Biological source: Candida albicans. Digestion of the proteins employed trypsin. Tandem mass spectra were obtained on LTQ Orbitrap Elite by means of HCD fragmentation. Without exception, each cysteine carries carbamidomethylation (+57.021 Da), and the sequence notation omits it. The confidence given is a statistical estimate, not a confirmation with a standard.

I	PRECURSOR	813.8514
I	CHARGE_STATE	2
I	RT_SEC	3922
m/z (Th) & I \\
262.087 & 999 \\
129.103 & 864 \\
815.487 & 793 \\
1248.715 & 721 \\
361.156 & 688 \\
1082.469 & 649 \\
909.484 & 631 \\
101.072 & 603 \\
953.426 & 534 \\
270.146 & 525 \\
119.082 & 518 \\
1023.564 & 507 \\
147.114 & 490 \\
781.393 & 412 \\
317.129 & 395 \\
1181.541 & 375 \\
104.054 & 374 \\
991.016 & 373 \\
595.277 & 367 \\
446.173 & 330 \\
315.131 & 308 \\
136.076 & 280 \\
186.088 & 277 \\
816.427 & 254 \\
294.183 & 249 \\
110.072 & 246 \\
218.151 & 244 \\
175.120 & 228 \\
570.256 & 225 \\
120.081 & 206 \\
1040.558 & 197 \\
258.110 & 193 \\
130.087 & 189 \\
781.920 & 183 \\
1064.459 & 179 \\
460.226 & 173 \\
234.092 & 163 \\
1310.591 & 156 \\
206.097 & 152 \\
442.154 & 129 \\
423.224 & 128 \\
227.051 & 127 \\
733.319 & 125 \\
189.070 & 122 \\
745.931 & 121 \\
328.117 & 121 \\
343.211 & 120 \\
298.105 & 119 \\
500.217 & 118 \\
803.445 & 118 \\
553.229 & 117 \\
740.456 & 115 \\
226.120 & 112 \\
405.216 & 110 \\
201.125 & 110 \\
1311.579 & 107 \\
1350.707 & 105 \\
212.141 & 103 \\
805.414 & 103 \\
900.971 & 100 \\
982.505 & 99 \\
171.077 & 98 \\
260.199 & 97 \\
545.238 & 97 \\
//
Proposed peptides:
#1 MGQEVEGDSVGDEFK	good
Monoisotopic mass: 1625.6879 Da | Species: Candida albicans | Residues whose order the peaks leave open: M1-G2, G7-V10, G11-D12
Peak identities: 129.103 (y1-H2O); 1082.469 (y10); 101.072 (imm(Q)); 953.426 (y9); 147.114 (y1); 317.129 (b3); 1181.541 (y11); 104.054 (imm(M)); 595.277 (y5); 446.173 (b4); 315.131 (int. GQE); 294.183 (y2); 120.081 (imm(F)); 130.087 (y1-NH3); 1064.459 (y10-H2O); 1310.591 (y12); 423.224 (y3); 189.070 (b2); 405.216 (y3-H2O); 545.238 (b5)